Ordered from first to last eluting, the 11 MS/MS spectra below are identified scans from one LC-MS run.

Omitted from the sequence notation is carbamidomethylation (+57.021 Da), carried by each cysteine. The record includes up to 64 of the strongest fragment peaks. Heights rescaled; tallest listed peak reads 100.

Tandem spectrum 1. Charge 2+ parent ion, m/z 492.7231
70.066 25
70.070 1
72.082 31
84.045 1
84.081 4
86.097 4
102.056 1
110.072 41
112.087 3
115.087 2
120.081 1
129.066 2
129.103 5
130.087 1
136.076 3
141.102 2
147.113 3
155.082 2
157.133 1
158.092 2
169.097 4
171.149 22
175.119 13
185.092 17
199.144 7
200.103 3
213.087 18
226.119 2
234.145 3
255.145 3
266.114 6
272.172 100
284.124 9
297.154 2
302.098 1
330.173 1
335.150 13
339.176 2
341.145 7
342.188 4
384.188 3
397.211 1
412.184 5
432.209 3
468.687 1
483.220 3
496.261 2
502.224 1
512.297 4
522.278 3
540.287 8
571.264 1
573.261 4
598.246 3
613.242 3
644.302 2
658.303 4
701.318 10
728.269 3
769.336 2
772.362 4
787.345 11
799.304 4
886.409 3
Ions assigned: y1 = 175.119, y2 = 272.172, y4 = 502.224, y5 = 573.261, y6 = 644.302, y7 = 701.318, y8 = 772.362, b2 = 213.087, b3 = 284.124, b4 = 341.145, b5 = 412.184, b6 = 483.220, b7 = 598.246, y1-NH3 = 158.092, y2-NH3 = 255.145, b3-H2O = 266.114, a2 = 185.092, a5 = 384.188, AG internal = 129.066, PA-CO internal = 141.102, PA internal = 169.097, AGA internal = 200.103, PAG internal = 226.119, PAGA internal = 297.154, ADD internal = 302.098, imm(P) = 70.066, imm(R-NH3) = 112.087
Putative peptide: DPAGAADDPR (very strong, 99%)
Matched intensity: 55%
Species: Myxococcus xanthus
Observed mass: 983.432 Da
Stretches of unproven order: D1-P2
Further peaks fit a co-eluting peptide: VVESSSYSK [z=2] - y1 = 147.113, b2 = 199.144, y2 = 234.145, y3 = 397.211, y6 = 658.303, y7 = 787.345, y8 = 886.409

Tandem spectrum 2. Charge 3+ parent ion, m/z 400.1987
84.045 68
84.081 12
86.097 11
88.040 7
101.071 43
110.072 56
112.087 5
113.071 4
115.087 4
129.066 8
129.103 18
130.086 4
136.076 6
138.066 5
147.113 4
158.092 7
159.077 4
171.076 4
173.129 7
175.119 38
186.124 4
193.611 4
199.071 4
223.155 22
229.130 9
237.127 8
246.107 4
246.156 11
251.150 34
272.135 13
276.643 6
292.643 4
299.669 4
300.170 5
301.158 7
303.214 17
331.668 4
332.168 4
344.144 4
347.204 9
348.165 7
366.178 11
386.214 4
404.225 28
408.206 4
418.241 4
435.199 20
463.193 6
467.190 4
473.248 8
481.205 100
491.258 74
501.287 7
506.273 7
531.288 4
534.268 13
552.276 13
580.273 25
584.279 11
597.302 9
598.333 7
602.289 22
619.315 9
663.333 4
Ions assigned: y1 = 175.119, y2 = 246.156, y3 = 347.204, y4 = 404.225, y5 = 491.258, y6 = 619.315, b2 = 251.150, b3 = 366.178, b4 = 481.205, b5 = 580.273, y1-NH3 = 158.092, y2-NH3 = 229.130, y4-H2O = 386.214, y4-H2O²⁺ = 193.611, y5-H2O = 473.248, y5-H2O²⁺ = 237.127, y6-NH3 = 602.289, y6-H2O²⁺ = 301.158, y8-H2O²⁺ = 408.206, b3-H2O = 348.165, b4-H2O = 463.193, a2 = 223.155, a5 = 552.276, GT internal = 159.077, SGT internal = 246.107, LDD internal = 344.144, imm(Q-NH3) = 84.045, imm(L/I) = 86.097, imm(D) = 88.040, imm(Q) = 101.071, imm(H) = 110.072, imm(R-NH3) = 112.087
Putative peptide: HLDDVQSGTAR (very strong, 99%)
Matched intensity: 74%
Species: Myxococcus xanthus
Observed mass: 1197.574 Da
Stretches of unproven order: H1-L2

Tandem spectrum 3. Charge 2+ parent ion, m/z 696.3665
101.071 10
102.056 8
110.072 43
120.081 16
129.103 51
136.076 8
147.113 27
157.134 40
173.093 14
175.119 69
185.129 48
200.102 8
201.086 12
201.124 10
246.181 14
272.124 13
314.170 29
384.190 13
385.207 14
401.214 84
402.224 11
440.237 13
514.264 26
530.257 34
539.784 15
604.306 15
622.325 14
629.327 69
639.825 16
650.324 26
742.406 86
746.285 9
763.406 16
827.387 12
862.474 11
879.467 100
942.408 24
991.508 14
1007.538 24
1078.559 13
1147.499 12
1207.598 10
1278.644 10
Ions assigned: y1 = 175.119, y3 = 401.214, y4 = 530.257, y5 = 629.327, y6 = 742.406, y7 = 879.467, y7²⁺ = 440.237, y9 = 1078.559, y9²⁺ = 539.784, y10 = 1207.598, y10²⁺ = 604.306, y11 = 1278.644, y11²⁺ = 639.825, b2 = 185.129, b3 = 314.170, b4 = 385.207, b6 = 650.324, b7 = 763.406, b8 = 862.474, y3-NH3 = 384.190, a2 = 157.134, a6 = 622.325, AE-CO internal = 173.093, AQ internal = 200.102, AE internal = 201.086, AEA internal = 272.124, imm(Q) = 101.071, imm(E) = 102.056, imm(H) = 110.072
Putative peptide: IAEAQHLVEPER (very strong, 99%)
Matched intensity: 77%
Species: Myxococcus xanthus
Observed mass: 1390.718 Da
Stretches of unproven order: P10-E11

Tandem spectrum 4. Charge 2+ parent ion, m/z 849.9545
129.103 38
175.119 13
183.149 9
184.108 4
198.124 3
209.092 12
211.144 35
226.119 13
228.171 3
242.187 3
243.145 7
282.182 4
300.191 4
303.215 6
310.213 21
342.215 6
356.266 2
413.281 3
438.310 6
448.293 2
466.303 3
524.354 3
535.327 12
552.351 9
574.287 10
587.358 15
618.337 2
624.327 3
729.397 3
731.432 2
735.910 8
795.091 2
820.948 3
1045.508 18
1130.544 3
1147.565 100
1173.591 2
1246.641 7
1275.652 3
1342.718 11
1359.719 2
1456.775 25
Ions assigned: y1 = 175.119, y11 = 1147.565, y11²⁺ = 574.287, y12 = 1246.641, y13 = 1359.719, y14 = 1456.775, b2 = 243.145, b5 = 552.351, y11-NH3 = 1130.544, b2-NH3 = 226.119, b5-NH3 = 535.327, a5 = 524.354, PL-CO internal = 183.149, PL internal = 211.144, PLV internal = 310.213, KPLV internal = 438.310
Putative peptide: NKPLVPAGSAAFYHAR (strong, 90%)
Matched intensity: 62%
Species: Myxococcus xanthus
Observed mass: 1697.894 Da
Stretches of unproven order: N1-K2, P6-A15

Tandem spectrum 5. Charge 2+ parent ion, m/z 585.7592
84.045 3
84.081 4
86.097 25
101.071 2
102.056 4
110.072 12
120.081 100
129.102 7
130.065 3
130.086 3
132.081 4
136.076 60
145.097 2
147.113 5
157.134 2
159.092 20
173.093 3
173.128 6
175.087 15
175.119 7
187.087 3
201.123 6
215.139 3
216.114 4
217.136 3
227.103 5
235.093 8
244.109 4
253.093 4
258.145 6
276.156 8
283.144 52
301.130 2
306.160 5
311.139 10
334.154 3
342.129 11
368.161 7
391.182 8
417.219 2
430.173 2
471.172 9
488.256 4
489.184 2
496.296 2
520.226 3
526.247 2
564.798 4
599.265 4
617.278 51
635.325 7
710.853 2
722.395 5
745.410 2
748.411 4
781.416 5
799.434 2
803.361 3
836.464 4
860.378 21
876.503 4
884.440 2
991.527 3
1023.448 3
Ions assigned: y1 = 147.113, y2 = 276.156, y3 = 391.182, y4 = 520.226, y5 = 617.278, y6 = 803.361, y7 = 860.378, y8 = 1023.448, b2 = 311.139, b3 = 368.161, y1-H2O = 129.102, y1-NH3 = 130.086, y2-H2O = 258.145, y5-H2O = 599.265, a2 = 283.144, GW-CO internal = 216.114, PE internal = 227.103, GW internal = 244.109, PED internal = 342.129, PEDE internal = 471.172, imm(E-H2O) = 84.045, imm(K-NH3) = 84.081, imm(E) = 102.056, imm(F) = 120.081, imm(Y) = 136.076, imm(W) = 159.092
Putative peptide: FYGWPEDEK (very strong, 99%)
Matched intensity: 70%
Species: Myxococcus xanthus
Observed mass: 1169.504 Da
Stretches of unproven order: none

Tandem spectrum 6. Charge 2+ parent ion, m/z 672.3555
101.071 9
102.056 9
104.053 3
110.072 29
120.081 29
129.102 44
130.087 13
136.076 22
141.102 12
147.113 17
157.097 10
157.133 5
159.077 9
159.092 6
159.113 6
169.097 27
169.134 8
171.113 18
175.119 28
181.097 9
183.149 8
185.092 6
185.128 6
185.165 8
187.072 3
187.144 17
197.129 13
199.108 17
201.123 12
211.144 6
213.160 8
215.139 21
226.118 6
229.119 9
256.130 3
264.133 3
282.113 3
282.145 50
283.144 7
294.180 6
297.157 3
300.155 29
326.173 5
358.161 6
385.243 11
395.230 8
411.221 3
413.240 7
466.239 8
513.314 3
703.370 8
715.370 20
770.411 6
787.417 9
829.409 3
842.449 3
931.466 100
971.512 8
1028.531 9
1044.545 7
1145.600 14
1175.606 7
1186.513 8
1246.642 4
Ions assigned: y1 = 175.119, y7 = 703.370, y9 = 931.466, y9²⁺ = 466.239, y10 = 1044.545, y11 = 1145.600, y12 = 1246.642, b2 = 199.108, b3 = 300.155, b4 = 413.240, b2-H2O = 181.097, b3-H2O = 282.145, b4-H2O = 395.230, a2 = 171.113, a4 = 385.243, imm(E) = 102.056, imm(M) = 104.053
Putative peptide: PTTLPMSAVEAAR (strong, 85%) / none of these (very weak, 15%)
Matched intensity: 40%
Observed mass: 1342.696 Da
Stretches of unproven order: P5-M6, S7-A12

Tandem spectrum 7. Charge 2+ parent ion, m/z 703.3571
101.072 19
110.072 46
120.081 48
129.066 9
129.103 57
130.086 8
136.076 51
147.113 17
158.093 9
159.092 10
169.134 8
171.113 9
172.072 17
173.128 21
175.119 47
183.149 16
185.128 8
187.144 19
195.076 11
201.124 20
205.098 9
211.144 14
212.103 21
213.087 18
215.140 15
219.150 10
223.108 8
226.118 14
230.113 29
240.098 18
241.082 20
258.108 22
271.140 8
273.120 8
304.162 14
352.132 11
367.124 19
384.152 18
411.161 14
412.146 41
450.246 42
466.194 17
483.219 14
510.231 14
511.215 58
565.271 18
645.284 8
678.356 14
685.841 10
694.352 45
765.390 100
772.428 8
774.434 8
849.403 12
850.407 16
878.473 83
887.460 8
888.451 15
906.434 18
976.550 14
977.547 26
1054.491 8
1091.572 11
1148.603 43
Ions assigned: y1 = 175.119, y3 = 450.246, y4 = 565.271, y5 = 678.356, y6 = 765.390, y7 = 878.473, y8 = 977.547, y9 = 1091.572, y10 = 1148.603, b2 = 258.108, y1-NH3 = 158.093, b2-H2O = 240.098, b2-NH3 = 241.082, b4-H2O = 411.161, b4-NH3 = 412.146, b5-H2O = 510.231, b5-NH3 = 511.215, a1 = 101.072, a2 = 230.113, precursor-H2O²⁺ = 694.352, GN internal = 172.072, IS-CO internal = 173.128, IS internal = 201.124, GNV internal = 271.140, imm(F) = 120.081
Putative peptide: QEGNVISLDFQR (very strong, 99%)
Matched intensity: 57%
Species: Myxococcus xanthus
Observed mass: 1404.700 Da
Stretches of unproven order: Q1-E2, F10-Q11

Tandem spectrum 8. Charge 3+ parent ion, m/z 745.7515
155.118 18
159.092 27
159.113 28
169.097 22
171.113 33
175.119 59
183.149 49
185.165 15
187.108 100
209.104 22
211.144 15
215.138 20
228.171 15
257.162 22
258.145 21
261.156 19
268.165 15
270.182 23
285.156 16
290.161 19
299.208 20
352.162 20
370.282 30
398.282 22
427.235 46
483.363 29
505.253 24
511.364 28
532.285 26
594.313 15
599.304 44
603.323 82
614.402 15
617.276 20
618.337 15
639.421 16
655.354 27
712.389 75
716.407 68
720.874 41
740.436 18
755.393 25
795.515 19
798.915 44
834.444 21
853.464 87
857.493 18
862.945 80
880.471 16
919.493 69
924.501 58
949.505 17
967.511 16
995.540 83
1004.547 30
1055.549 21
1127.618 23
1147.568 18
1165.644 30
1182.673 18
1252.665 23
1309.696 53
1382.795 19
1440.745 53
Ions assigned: y1 = 175.119, y5 = 532.285, y6 = 603.323, y7 = 716.407, y8 = 853.464, y8²⁺ = 427.235, y9 = 924.501, y10 = 995.540, y12 = 1165.644, y13 = 1252.665, y14 = 1309.696, y14²⁺ = 655.354, y15 = 1440.745, y15²⁺ = 720.874, y17²⁺ = 798.915, y18²⁺ = 834.444, y19²⁺ = 862.945, y20²⁺ = 919.493, y22²⁺ = 1004.547, b2 = 228.171, b3 = 299.208, b4 = 398.282, b5 = 511.364, b7 = 639.421, b9 = 795.515, b13 = 1127.618, b16 = 1382.795, y2-NH3 = 257.162, y13-NH3²⁺ = 618.337, b2-NH3 = 211.144, a4 = 370.282, a5 = 483.363, VA internal = 171.113, AH internal = 209.104, SGI internal = 258.145, VAV internal = 270.182, GAGV internal = 285.156
Putative peptide: KVAVLGAGVMGSGIAAHLANSGVR (very strong, 99%)
Matched intensity: 66%
Species: Myxococcus xanthus
Observed mass: 2234.233 Da
Stretches of unproven order: K1-V2, G8-V9, N20-V23

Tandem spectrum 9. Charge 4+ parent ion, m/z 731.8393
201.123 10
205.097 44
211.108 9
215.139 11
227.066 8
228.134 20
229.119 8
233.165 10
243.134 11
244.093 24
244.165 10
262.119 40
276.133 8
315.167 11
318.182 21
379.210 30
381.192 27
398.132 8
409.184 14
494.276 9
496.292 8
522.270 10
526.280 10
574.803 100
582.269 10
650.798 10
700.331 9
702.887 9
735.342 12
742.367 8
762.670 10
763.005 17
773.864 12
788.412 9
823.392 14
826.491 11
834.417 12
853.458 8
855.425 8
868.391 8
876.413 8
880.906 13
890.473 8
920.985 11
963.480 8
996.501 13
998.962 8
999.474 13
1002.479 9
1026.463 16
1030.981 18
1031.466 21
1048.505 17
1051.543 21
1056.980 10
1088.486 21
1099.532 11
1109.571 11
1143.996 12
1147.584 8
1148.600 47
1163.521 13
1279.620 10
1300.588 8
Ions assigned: y3 = 379.210, y7 = 868.391, y9 = 1026.463, y10 = 1163.521, y10²⁺ = 582.269, y11 = 1300.588, y11²⁺ = 650.798, y12²⁺ = 700.331, y13²⁺ = 773.864, y14²⁺ = 823.392, y15²⁺ = 880.906, y19²⁺ = 1030.981, y20²⁺ = 1088.486, b2 = 205.097, b3 = 262.119, b4 = 409.184, b5 = 522.270, y10-CH4SO = 1099.532, y19-CH4SO²⁺ = 998.962, y21-NH3²⁺ = 1143.996, a4 = 381.192, a5 = 494.276, GGE internal = 244.093, GFI internal = 318.182
Putative peptide: GFGFIVQDGGGEDVFVHHSAINM(ox)DGFR (very strong, 99%)
Matched intensity: 42%
Species: Myxococcus xanthus
Observed mass: 2923.328 Da
Stretches of unproven order: G1-F2, V6-Q7, G9-E12, S19-A20, I21-D24, G25-R27

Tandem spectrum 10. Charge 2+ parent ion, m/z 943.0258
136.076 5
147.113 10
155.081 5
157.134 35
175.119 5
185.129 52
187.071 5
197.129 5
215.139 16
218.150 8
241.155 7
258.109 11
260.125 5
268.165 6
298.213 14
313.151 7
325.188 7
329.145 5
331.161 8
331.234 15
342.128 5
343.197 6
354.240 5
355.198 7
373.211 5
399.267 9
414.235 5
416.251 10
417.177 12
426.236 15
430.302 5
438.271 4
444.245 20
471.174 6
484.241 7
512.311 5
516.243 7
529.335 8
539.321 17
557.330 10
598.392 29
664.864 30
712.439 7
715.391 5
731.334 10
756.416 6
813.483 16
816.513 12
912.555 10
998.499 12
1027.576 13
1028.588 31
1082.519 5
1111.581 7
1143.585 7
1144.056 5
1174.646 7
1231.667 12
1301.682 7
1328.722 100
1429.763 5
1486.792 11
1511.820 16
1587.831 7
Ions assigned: y1 = 147.113, y2 = 218.150, y3 = 331.234, y4 = 430.302, y6 = 598.392, y7 = 712.439, y8 = 813.483, y9 = 912.555, y10 = 1027.576, y11 = 1174.646, y12 = 1231.667, y13 = 1328.722, y13²⁺ = 664.864, y14 = 1429.763, y14²⁺ = 715.391, y15 = 1486.792, y16 = 1587.831, b2 = 185.129, b3 = 298.213, b6 = 557.330, b5-H2O = 438.271, b6-H2O = 539.321, a2 = 157.134, a6 = 529.335, PG internal = 155.081, LT-H2O internal = 197.129, LT internal = 215.139, TGT internal = 260.125, PAV internal = 268.165, TNP internal = 313.151, LTGT internal = 373.211, PGFD internal = 417.177, PGFDV internal = 516.243
Putative peptide: AILTGTPGFDVTNPAVLAK (very strong, 99%)
Matched intensity: 65%
Species: Myxococcus xanthus
Observed mass: 1884.037 Da
Stretches of unproven order: A1-I2, P14-A15

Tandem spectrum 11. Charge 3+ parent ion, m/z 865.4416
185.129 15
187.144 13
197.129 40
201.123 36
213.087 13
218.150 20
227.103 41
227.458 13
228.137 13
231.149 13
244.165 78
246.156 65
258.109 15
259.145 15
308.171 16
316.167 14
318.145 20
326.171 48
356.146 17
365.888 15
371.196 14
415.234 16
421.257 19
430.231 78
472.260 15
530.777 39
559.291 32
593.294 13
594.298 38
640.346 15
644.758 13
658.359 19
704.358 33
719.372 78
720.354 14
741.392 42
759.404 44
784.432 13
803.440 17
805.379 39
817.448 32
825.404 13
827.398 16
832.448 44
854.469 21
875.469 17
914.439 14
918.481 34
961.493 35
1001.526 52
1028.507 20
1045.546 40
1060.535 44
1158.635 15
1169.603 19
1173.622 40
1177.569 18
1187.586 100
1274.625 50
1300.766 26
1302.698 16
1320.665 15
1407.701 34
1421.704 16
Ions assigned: y2 = 246.156, y7 = 719.372, y8 = 832.448, y9 = 961.493, y11 = 1187.586, y11²⁺ = 594.298, y12 = 1274.625, y13 = 1421.704, b3 = 308.171, b4 = 421.257, b8 = 803.440, b10 = 1060.535, b10²⁺ = 530.777, b11 = 1173.622, b13 = 1407.701, b13²⁺ = 704.358, y11-H2O = 1169.603, b12-H2O = 1302.698, LPD internal = 326.171, PEE internal = 356.146
Putative peptide: VHALPDGLQELFSPEEISSAIDAR (strong, 90%)
Matched intensity: 42%
Species: Myxococcus xanthus
Observed mass: 2593.303 Da
Stretches of unproven order: V1-A3, P5-L8, Q9-E10, P14-E15, S18-D22, A23-R24

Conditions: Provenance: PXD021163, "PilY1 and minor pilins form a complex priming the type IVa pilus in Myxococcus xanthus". The sample derives from Myxococcus xanthus DK 1622. Experimental condition: strain: DK1622 derivative. Protease for the digest: trypsin. Acquisition was done on Q Exactive.